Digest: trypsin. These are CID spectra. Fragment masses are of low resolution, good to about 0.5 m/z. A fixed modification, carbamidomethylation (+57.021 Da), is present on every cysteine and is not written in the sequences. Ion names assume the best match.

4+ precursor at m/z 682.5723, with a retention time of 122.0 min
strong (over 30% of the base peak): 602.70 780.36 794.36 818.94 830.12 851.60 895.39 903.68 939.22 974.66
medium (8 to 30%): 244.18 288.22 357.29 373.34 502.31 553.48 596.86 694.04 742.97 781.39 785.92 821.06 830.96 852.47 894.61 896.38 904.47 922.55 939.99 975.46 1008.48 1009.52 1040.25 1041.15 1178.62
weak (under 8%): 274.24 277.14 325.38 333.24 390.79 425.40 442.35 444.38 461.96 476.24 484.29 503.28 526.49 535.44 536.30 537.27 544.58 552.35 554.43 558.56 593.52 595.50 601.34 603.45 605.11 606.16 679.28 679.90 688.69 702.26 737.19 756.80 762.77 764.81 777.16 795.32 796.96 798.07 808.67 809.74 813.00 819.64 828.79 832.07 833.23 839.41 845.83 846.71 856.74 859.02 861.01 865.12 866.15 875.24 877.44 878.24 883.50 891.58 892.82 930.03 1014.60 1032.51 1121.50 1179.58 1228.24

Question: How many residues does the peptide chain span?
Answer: Residues: 24.

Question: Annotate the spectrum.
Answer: 274.24: y2 +VR, 373.34: y3 +V, 502.31: y4 +E, 780.36: y6 +MF, 851.60: y7 +A, 922.55: y8 +A, 1121.50: y20^2, 357.29: b3 +KVE, 794.36: b14^2, 830.12: b15^2 +A, 903.68: b16^2 +F, 602.70: b16^3, 939.22: b17^2 +A, 974.66: b18^2 +A, 1040.25: b19^2 +M, 694.04: b19^3, 742.97: b20^3 +F, 818.94: b22^3 +EV, 484.29: y4-H2O, 894.61: b16-H2O^2, 503.28: y4 isotope, 781.39: y6 isotope, 852.47: y7 isotope

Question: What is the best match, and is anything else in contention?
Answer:
#1 KVEEAM(ox)NHDFGTPDAFAAMFEVVR: confident

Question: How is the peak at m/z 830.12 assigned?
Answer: The peak at m/z 830.12 comes from b15^2, that is, the first 15 residues (KVEEAMNHDFGTPDA), charge 2+.

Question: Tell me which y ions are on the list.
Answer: y2, y3, y4, y6, y7, y8 and y20.